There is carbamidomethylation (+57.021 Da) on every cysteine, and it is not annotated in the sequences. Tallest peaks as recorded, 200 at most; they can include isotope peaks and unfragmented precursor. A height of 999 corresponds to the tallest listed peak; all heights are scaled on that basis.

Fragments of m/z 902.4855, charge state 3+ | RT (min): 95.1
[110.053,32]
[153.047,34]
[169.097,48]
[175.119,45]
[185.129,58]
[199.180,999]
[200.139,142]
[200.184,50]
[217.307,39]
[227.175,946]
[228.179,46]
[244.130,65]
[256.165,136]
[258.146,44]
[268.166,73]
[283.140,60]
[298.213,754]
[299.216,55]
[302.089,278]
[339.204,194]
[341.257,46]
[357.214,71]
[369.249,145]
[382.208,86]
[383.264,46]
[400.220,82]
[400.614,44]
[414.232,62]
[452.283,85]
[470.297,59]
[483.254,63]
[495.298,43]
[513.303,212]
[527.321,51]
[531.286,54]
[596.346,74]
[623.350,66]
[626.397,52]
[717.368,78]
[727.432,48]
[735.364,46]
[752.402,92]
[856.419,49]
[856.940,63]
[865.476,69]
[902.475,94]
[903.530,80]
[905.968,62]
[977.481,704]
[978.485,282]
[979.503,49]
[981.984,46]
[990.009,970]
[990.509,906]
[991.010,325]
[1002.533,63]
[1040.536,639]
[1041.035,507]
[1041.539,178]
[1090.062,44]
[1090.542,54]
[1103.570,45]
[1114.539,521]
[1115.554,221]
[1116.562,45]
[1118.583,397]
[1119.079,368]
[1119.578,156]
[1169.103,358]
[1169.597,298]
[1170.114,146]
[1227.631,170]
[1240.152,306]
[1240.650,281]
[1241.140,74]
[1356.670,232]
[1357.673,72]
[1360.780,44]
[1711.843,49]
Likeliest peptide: IIAATGVTPAVNQIEIHPYWVQER
P(correct): 99%
PTMs: none; Precursor mass error: +0.4 ppm; Source protein: 2,5-diketo-D-gluconic acid reductase (BSQ49_00090, A0A3S6QLN6); Species: Liquorilactobacillus hordei; Observed mass: 2704.435 Da
Fragment assignments: 169.097 (internal-PA) | 175.119 (y1) | 185.129 (internal-IA) | 199.180 (a2) | 200.184 (a2 iso1) | 227.175 (b2) | 228.179 (b2 iso1) | 244.130 (internal-AAT) | 256.165 (internal-IAA) | 258.146 (internal-TGV) | 268.166 (internal-PAV) | 298.213 (b3) | 299.216 (b3 iso1) | 341.257 (a4) | 357.214 (internal-IAAT) | 369.249 (b4) | 382.208 (internal-PAVN) | 452.283 (b5-H2O) | 470.297 (b5) | 527.321 (b6) | 531.286 (y4) | 623.350 (internal-PAVNQI) | 626.397 (b7) | 717.368 (y5) | 727.432 (b8) | 856.419 (y13²⁺) | 905.968 (y14²⁺) | 977.481 (y7) | 978.485 (y7 iso1) | 990.009 (y16²⁺) | 990.509 (y16²⁺ iso1) | 991.010 (y16²⁺ iso2) | 1040.536 (y17²⁺) | 1041.035 (y17²⁺ iso1) | 1041.539 (y17²⁺ iso2) | 1090.062 (y18²⁺) | 1114.539 (y8) | 1118.583 (y19²⁺) | 1119.079 (y19²⁺ iso1) | 1119.578 (y19²⁺ iso2) | 1169.103 (y20²⁺) | 1169.597 (y20²⁺ iso1) | 1227.631 (y9) | 1240.152 (y22²⁺) | 1240.650 (y22²⁺ iso1) | 1241.140 (y22²⁺ iso2) | 1356.670 (y10) | 1357.673 (y10 iso1) | 1711.843 (y13)

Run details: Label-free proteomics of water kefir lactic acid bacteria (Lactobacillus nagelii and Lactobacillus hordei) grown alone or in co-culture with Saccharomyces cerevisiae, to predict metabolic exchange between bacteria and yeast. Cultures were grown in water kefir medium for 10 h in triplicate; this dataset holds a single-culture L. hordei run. Sample conditions: organism: Liquorilactobacillus hordei; strain: TMW 1.1822; material: whole culture cells; treatment: none (single culture); time: 10 hour; medium: water kefir medium. Proteolytic enzyme: trypsin. Instrument: Q Exactive HF; fragmentation: HCD.